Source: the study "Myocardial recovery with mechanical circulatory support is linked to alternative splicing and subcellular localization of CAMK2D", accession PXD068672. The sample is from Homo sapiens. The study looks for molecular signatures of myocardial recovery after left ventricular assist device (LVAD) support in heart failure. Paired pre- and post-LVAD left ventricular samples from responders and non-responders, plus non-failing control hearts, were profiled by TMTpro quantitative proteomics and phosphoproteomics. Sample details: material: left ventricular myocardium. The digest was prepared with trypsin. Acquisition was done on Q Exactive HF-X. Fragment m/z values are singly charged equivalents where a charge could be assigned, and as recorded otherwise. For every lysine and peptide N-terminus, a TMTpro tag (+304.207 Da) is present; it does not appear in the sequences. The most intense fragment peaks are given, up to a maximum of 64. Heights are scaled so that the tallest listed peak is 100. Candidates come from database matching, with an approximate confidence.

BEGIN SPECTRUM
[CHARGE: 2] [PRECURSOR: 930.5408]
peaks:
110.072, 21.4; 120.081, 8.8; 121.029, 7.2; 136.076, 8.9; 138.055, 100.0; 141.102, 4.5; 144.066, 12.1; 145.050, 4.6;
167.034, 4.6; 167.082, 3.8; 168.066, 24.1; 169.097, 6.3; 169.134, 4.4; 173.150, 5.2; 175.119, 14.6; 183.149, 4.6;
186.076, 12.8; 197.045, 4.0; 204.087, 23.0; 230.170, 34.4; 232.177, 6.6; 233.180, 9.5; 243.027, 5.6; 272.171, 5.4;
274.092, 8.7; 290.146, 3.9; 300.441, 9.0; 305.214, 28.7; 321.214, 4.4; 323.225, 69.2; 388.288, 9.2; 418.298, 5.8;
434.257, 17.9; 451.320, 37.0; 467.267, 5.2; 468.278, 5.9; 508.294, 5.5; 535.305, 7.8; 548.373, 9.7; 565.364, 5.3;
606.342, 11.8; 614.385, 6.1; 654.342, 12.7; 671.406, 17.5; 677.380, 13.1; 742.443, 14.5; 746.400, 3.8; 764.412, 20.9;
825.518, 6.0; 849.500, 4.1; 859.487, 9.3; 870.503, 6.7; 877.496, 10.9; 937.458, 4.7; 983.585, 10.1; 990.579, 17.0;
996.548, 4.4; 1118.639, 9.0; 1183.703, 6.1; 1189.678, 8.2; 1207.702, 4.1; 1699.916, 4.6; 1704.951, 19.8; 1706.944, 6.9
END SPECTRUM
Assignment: ETAASLLQAGYK
Assignment confidence: 0.99
Mods: only the fixed ones
Elemental formula: C71[13C]14H140N16[15N]4O25
Backbone bonds with an ion: 11 of 11
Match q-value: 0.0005
Species: Homo sapiens
Order taken from the database: none
Labelled peaks: 136.076: imm(Y); 305.214: tag ion; 434.257: b1; 451.320: y1; 535.305: b2; 606.342: b3; 614.385: y2; 671.406: y3; 677.380: b4; 742.443: y4; 746.400: b5-H2O; 764.412: b5; 849.500: a6; 859.487: b6-H2O; 870.503: y5; 877.496: b6; 983.585: y6; 990.579: b7; 1118.639: b8; 1183.703: y8; 1189.678: b9